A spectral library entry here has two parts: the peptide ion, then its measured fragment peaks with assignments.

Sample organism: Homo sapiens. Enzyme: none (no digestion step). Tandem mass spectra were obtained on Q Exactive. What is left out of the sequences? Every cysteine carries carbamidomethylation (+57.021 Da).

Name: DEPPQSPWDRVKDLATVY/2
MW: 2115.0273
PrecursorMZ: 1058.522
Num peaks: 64
101.071 2 Imm-Q
173.128 2
178.053 4
200.101 2
201.123 3
210.025 2
217.082 4 a2
218.113 1
245.076 5 b2
313.150 1 int. PQS
323.170 6 int. PPQ
342.129 2 b3
410.202 7 int. PPQS
567.238 1 b5
653.828 4
654.269 2 b6
808.364 2
831.951 2
832.419 4
832.906 2
868.426 3
918.450 1 b16++
918.963 2
936.487 3 y16++
953.986 1
992.500 2 y17-NH3++
1064.610 3 y9
1081.574 1
1168.600 2
1182.616 2
1183.635 1
1191.615 3
1269.655 2
1281.682 2
1307.604 2 b11
1368.714 3
1393.717 3
1419.732 8
1435.695 2 b12
1462.768 10 y12
1472.757 2
1490.771 26
1494.758 2
1494.780 2
1549.808 3 y13
1550.724 3 b13
1550.752 6
1563.807 1
1573.810 10
1591.821 40
1593.828 2
1646.861 3
1672.875 23
1690.884 67
1774.908 8 y15
1817.883 2 b16-H2O
1853.933 12
1871.967 83 y16
1907.947 2
1916.954 7 b17-H2O
1934.965 16 b17
2000.999 9 y17
2098.004 12
2116.026 100 prec
Reliability: near certain, 99%